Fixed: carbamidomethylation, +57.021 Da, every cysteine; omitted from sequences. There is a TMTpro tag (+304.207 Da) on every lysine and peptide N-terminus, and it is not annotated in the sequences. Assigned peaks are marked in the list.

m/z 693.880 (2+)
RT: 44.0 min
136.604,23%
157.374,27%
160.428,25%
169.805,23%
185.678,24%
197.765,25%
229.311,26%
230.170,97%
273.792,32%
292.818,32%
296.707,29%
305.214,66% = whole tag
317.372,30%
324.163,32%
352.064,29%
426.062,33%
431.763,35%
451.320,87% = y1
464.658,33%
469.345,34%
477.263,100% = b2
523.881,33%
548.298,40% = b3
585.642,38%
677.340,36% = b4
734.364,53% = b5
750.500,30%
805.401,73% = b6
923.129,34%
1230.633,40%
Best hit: GDAEGAMK - 99%
PTMs: only the fixed ones
Calculated monoisotopic mass: 1385.7470 Da
Share of listed intensity explained: 37%
Protein's organism: Mus musculus

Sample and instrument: The specimen is from Mus musculus. Sample details: material: chondrocytes; extract: total protein (unenriched); fraction: 08. Digestion: trypsin. Mass spectrometer: Orbitrap Fusion Lumos.